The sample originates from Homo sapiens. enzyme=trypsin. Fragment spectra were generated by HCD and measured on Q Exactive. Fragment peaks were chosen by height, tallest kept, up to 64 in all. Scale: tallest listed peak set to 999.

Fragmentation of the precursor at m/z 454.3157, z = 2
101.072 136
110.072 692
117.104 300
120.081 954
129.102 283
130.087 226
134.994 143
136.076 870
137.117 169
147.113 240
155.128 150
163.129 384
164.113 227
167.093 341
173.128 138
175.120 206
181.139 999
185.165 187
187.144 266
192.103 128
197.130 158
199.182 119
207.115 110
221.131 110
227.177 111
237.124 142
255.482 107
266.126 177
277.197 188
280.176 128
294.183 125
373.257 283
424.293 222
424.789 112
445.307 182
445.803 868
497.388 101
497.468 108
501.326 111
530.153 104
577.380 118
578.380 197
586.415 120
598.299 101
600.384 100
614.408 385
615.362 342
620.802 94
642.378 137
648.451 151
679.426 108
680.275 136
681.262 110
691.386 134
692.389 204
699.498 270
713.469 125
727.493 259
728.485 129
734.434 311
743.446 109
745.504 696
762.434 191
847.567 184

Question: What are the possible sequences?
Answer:
* R(+6)PGALLLR(+6) (confidence 0.99)

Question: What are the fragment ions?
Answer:
163.129,y_1-H2O
164.113,y_1-NH3
181.139,y_1
277.197,y_2-NH3
373.257,y_7++
445.307,p-H2O++
445.803,p-NH3++
501.326,b_5
586.415,a_6
614.408,b_6
648.451,y_6
699.498,a_7
727.493,b_7
745.504,y_7

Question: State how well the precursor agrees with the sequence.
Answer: Calculation gives m/z 454.3156, hence an error of +0.3 ppm.